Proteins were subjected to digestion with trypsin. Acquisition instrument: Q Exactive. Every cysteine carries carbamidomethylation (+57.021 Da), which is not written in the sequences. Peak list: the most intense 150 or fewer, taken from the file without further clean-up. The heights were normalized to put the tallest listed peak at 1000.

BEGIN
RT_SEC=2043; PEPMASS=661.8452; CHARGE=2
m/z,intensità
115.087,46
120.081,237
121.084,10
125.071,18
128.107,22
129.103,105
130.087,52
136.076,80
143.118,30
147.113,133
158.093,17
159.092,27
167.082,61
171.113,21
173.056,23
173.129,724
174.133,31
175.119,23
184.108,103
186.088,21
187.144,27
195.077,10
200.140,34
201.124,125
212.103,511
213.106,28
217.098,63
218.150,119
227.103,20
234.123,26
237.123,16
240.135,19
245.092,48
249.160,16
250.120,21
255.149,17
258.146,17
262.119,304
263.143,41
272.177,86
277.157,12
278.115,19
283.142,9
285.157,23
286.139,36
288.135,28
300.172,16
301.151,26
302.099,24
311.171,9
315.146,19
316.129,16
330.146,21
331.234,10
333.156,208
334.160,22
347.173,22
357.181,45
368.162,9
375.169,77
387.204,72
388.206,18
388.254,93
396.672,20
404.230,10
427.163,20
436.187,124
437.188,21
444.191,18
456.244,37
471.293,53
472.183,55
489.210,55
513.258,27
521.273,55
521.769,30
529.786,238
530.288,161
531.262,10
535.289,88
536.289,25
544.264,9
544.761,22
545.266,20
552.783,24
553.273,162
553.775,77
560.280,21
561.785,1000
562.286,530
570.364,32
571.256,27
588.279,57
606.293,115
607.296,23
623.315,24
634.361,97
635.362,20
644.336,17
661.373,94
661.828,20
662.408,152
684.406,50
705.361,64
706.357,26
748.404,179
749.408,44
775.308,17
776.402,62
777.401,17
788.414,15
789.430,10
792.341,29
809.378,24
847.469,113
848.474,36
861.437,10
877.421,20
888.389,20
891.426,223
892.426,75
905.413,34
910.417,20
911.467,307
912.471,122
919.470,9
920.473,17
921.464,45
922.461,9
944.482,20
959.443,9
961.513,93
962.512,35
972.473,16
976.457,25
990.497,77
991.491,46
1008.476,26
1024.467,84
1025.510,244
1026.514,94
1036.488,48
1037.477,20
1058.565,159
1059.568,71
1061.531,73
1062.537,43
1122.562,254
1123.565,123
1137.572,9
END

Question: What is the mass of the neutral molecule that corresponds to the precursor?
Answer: With 1.00728 as the proton mass, (m/z − 1.00728) × 2 = 1321.676 Da.

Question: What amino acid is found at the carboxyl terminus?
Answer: Lysine, i.e. K.

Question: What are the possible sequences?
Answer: SIPNYNVM[Oxidation]GLAK
Probability correct: 99%
Other possibilities: none found

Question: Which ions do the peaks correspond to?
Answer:
y1-H2O 129.103
y1-NH3 130.087
imm Y 136.076
GL-CO internal 143.118
y1 147.113
GL internal 171.113
a2 173.129
a2 isotope 174.133
PN-CO internal 184.108
y2-H2O 200.140
b2 201.124
PN internal 212.103
PN internal isotope 213.106
y2 218.150
NY-CO internal 250.120
NY internal 278.115
y3 331.234
PNY internal 375.169
y4 388.254
y5-CH4SO 471.293
PNYN internal 489.210
y9++ 513.258
y10-CH4SO++ 529.786
y10-CH4SO++ isotope 530.288
y5 535.289
y5 isotope 536.289
y10-NH3++ 553.273
y10-NH3++ isotope 553.775
y10++ 561.785
y10++ isotope 562.286
y6-CH4SO 570.364
PNYNV internal 588.279
y6 634.361
y6 isotope 635.362
y7-CH4SO 684.406
y7 748.404
y7 isotope 749.408
y8-CH4SO 847.469
y8-CH4SO isotope 848.474
y8 911.467
y8 isotope 912.471
y9-CH4SO 961.513
y9-CH4SO isotope 962.512
y9-NH3 1008.476
y9 1025.510
y9 isotope 1026.514
y10-CH4SO 1058.565
y10-CH4SO isotope 1059.568
y10 1122.562
y10 isotope 1123.565

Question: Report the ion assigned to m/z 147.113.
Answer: The peak at m/z 147.113 comes from y1, that is, the last residue (K), charge 1+.

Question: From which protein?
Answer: Enoyl-[acyl-carrier-protein] reductase [NADH] (fabI, A0A6L9JFZ7), residues 152 to 163.

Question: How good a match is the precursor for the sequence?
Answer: The calculated m/z comes out at 661.8423, for an error of +4.4 ppm.

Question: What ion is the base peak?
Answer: The identity of the m/z 561.785 peak is y10++: the last 10 residues (PNYNVMGLAK), charge 2+.